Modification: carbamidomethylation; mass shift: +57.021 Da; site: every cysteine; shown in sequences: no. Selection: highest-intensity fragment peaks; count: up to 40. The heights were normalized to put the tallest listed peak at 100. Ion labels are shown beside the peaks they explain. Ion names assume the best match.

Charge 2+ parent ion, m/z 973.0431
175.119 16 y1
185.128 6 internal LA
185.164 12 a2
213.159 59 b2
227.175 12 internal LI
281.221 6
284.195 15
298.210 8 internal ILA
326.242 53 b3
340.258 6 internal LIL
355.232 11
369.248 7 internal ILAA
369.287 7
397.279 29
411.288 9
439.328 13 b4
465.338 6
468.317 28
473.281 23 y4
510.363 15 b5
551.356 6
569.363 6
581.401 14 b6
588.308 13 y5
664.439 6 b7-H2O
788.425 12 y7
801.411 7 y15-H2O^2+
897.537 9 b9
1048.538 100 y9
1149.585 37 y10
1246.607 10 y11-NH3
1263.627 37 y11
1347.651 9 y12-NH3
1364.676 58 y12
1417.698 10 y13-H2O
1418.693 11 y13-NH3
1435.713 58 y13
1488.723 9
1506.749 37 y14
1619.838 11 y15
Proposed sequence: VLILAATNTPYSLDQAVR (near certain)
Formula: C87H145N23O27 | Mass error: +1.9 ppm | Bond coverage: 12 of 17 | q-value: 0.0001 | Taxon: Marchantia polymorpha

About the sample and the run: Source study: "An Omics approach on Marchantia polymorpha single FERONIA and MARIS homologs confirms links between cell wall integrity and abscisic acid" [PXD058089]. Sampled organism(s): Marchantia polymorpha. enzyme=trypsin. Mass spectrometer: Q Exactive Plus. Fragmentation method: HCD.